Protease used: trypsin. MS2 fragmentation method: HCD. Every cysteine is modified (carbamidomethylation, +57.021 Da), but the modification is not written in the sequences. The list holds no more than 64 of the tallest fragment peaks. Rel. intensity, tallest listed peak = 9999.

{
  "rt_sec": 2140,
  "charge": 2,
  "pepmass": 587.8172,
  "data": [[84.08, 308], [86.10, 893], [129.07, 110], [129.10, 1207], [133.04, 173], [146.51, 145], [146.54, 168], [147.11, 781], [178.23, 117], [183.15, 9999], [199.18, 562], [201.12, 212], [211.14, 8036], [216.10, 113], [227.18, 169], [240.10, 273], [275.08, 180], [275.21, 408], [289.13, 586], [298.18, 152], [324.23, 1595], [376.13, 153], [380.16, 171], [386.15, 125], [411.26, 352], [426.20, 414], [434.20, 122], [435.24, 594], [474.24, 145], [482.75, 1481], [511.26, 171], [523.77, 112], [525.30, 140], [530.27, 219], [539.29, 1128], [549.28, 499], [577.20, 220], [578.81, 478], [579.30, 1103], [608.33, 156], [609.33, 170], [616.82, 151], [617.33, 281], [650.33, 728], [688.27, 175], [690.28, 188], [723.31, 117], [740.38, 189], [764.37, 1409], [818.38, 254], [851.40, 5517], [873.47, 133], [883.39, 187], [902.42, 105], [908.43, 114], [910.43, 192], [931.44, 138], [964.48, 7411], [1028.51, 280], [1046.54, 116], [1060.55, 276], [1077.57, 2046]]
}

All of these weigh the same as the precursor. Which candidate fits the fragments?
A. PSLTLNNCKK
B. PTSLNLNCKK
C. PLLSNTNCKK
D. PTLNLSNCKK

The peptide is PLLSNTNCKK (C). In terms of matched b and y ions, the counts are 9 for A, 8 for B, 18 for C and 8 for D.

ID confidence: very high, 99%
Peak annotations:
* 84.08 = Imm-K-NH3
* 86.10 = Imm-L/I
* 129.10 = y1-H2O
* 133.04 = Imm-C(cam)
* 147.11 = y1
* 183.15 = a2
* 199.18 = int. LL-CO
* 201.12 = int. LS
* 211.14 = b2
* 216.10 = int. NT
* 227.18 = int. LL
* 275.08 = int. NC
* 275.21 = y2
* 289.13 = int. CK
* 324.23 = b3
* 376.13 = int. TNC
* 411.26 = b4
* 426.20 = y7++
* 435.24 = y3
* 482.75 = y8++
* 525.30 = b5
* 539.29 = y9++
* 549.28 = y4
* 578.81 = precursor-H2O++
* 579.30 = precursor-NH3++
* 609.33 = b6-NH3
* 650.33 = y5
* 740.38 = b7
* 764.37 = y6
* 851.40 = y7
* 883.39 = b8-NH3
* 964.48 = y8
* 1028.51 = b9
* 1060.55 = y9-NH3
* 1077.57 = y9